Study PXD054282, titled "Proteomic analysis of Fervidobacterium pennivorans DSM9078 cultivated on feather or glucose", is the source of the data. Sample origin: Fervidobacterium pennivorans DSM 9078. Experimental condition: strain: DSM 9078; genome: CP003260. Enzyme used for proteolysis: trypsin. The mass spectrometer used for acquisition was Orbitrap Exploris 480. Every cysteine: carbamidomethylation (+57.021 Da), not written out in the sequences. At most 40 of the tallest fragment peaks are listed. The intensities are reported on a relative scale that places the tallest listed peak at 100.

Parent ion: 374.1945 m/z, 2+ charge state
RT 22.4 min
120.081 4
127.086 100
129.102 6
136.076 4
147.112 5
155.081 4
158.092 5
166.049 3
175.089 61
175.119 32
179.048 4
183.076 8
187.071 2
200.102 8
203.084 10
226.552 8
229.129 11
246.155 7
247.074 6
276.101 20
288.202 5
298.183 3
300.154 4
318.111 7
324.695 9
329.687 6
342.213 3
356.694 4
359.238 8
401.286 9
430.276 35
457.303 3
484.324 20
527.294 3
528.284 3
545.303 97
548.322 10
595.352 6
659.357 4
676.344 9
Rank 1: AMDAIAR
Certainty: very high
Runners-up: none found
Modifications: none
Monoisotopic mass: 746.3745 Da
Mass error: -0.1 ppm
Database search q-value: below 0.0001
Source protein: ATP synthase subunit c (atpE, H9UB90)
Protein positions: 47-53
Taxon: Fervidobacterium pennivorans
Measured neutral mass: 746.374 Da
Peptide ends: one end was not made by the enzyme
Residues the ladder does not order: none
Ions assigned:
120.081 4 ?
127.086 100 ?
129.102 6 ?
136.076 4 ?
147.112 5 ?
155.081 4 ?
158.092 5 y(1)-NH3+
166.049 3 ?
175.089 61 a(2)+
175.119 32 y(1)+
179.048 4 ?
183.076 8 ?
187.071 2 int. DA
200.102 8 ?
203.084 10 b(2)+
226.552 8 ?
229.129 11 y(2)-NH3+
246.155 7 y(2)+
247.074 6 int. MD
276.101 20 ?
288.202 5 ?
298.183 3 ?
300.154 4 int. DAI
318.111 7 b(3)+
324.695 9 ?
329.687 6 ?
342.213 3 y(3)-NH3+
356.694 4 ?
359.238 8 y(3)+
401.286 9 ?
430.276 35 y(4)+
457.303 3 ?
484.324 20 ?
527.294 3 y(5)-H2O+
528.284 3 ?
545.303 97 y(5)+
548.322 10 ?
595.352 6 ?
659.357 4 ?
676.344 9 y(6)+